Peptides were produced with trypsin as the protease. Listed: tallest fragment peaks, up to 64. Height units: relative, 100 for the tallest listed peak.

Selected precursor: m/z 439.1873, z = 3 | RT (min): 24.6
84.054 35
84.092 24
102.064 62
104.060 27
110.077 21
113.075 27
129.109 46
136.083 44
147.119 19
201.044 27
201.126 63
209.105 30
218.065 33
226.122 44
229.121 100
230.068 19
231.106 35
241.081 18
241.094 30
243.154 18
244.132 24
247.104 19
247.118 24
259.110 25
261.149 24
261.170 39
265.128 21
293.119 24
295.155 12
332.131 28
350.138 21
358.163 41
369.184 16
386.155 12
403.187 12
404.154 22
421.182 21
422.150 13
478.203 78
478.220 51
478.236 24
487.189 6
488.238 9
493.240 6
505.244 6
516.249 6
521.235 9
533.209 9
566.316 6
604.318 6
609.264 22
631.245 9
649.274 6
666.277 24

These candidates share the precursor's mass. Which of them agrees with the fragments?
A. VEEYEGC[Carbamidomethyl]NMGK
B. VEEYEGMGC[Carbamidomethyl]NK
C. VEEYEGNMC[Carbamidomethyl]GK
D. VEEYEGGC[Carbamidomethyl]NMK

Select B (VEEYEGMGC[Carbamidomethyl]NK).

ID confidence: very strong
Peak labels:
y1 147.119
a2 201.126
b2 229.121
y2-NH3 244.132
y2 261.149
int YEG-H2O 332.131
int YEG 350.138
b3 358.163
y3-NH3 404.154
y3 421.182
y4 478.203
a4 493.240
b4 521.235
y5 609.264
y6 666.277